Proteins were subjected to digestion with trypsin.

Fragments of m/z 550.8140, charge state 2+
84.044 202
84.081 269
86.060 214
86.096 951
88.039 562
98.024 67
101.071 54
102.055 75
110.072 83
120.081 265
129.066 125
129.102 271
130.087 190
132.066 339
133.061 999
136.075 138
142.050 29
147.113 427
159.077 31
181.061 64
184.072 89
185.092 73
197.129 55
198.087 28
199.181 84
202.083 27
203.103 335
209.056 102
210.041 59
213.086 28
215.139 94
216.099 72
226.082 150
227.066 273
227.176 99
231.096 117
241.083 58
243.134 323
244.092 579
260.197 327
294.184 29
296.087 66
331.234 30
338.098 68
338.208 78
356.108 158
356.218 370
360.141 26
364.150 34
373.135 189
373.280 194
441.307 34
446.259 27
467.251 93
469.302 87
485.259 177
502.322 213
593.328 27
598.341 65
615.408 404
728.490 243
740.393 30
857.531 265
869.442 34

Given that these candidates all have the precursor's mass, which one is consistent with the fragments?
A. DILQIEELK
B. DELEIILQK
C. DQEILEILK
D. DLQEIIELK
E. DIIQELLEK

Answer C: DQEILEILK. Tally of matched b and y ions: 2 for A, 1 for B, 9 for C, 4 for D and 2 for E.

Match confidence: firm
Matched peaks: imm E-H2O (84.044); imm K-NH3 (84.081); imm L/I (86.096); a1 (88.039); imm Q (101.071); imm E (102.055); y1-H2O (129.102); y1-NH3 (130.087); y1 (147.113); internal IL-CO (199.181); internal EI-CO (215.139); a2 (216.099); b2-H2O (226.082); b2-NH3 (227.066); internal IL (227.176); internal EI (243.134); b2 (244.092); y2 (260.197); internal EIL-H2O (338.208); b3-NH3 (356.108); internal EIL (356.218); b3 (373.135); y3 (373.280); internal ILEI (469.302); internal EILE (485.259); y4 (502.322); y5 (615.408); y6 (728.490); y7 (857.531)